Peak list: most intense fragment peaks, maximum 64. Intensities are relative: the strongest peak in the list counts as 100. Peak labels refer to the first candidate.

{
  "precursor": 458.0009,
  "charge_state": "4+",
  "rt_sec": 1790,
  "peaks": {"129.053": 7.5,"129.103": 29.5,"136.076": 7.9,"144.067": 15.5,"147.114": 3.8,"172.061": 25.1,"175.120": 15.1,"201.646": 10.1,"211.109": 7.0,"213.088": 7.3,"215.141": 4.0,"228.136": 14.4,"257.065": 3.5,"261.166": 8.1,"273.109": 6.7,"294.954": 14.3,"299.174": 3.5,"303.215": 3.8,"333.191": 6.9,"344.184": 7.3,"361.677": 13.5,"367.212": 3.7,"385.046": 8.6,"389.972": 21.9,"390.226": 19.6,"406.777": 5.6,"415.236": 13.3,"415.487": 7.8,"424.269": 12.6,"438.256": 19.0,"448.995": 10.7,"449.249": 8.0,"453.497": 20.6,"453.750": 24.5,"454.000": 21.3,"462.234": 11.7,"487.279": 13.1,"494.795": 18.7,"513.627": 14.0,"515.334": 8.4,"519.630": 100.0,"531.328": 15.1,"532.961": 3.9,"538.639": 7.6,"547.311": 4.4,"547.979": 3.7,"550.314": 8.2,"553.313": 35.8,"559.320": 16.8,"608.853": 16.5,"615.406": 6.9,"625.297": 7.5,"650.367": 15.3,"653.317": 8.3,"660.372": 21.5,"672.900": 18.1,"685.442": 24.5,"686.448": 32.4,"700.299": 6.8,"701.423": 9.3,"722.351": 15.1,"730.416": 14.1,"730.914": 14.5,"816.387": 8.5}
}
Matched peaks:
| m/z | ion |
|---|---|
| 175.120 | y1 +R |
| 303.215 | y2 +K |
| 201.646 | y3++ +V |
| 531.328 | y4 +E |
| 660.372 | y5 +E |
| 438.256 | y7++ +SK |
| 494.795 | y8++ +L |
| 559.320 | y9++ +E |
| 608.853 | y10++ +V |
| 672.900 | y11++ +K |
| 730.416 | y12++ +D |
| 487.279 | y12+++ |
| 519.630 | y13+++ +P |
| 389.972 | y13++++ |
| 553.313 | y14+++ +T |
| 415.236 | y14++++ |
| 172.061 | b1 +(+42.01)-E |
| 273.109 | b2 +T |
| 550.314 | y9-H2O++ |
| 144.067 | a1 |
| 453.497 | p-H2O++++ |
| 213.088 | internal PD |
| 390.226 | y13++++ iso1 |
| 415.487 | y14++++ iso1 |
| 453.750 | p-H2O++++ iso1 |
| 454.000 | p-H2O++++ iso2 |
| 730.914 | y12++ iso1 |
Top hit: (+42.01)-ETPDKVELSKEEVKR [confident]
Modifications: acetylation on the N-terminus | Formula: C78H133N21O29 | Calculated mass: 1827.9578 Da | Explained intensity: 59% | Cleavages seen: 13 of 14 | From protein: Periodic tryptophan protein 1 homolog (PWP1, Q13610) | Protein positions: 20-34 | Stretches of unproven order: S9-K10

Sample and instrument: Source organism: Homo sapiens. enzyme=trypsin. Fragmented by HCD.